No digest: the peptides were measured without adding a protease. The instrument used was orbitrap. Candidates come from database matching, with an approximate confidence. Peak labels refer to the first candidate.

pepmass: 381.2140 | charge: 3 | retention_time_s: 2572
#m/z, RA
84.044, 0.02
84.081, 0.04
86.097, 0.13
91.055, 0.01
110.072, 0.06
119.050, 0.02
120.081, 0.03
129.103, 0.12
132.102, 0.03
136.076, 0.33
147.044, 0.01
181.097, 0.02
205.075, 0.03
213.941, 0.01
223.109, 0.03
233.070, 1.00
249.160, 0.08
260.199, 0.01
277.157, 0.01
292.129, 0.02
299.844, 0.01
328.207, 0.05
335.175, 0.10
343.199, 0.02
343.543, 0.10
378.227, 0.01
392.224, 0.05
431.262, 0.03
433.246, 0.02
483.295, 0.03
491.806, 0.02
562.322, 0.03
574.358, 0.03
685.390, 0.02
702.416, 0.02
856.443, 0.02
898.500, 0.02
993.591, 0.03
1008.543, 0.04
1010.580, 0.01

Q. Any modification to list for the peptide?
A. Negative.

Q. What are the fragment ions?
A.
132.102: y1
260.199: y2
574.358: y5
702.416: y6
433.246: y7++
277.157: b2
685.390: y6-NH3
343.199: y6-NH3++
249.160: a2
84.044: E-H2O immonium
84.081: K-NH3 immonium
86.097: L/I immonium
136.076: Y immonium

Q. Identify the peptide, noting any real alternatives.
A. YLYQGEKKL [99%]

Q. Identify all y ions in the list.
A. y1, y2, y5, y6 and y7.

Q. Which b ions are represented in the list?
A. b2.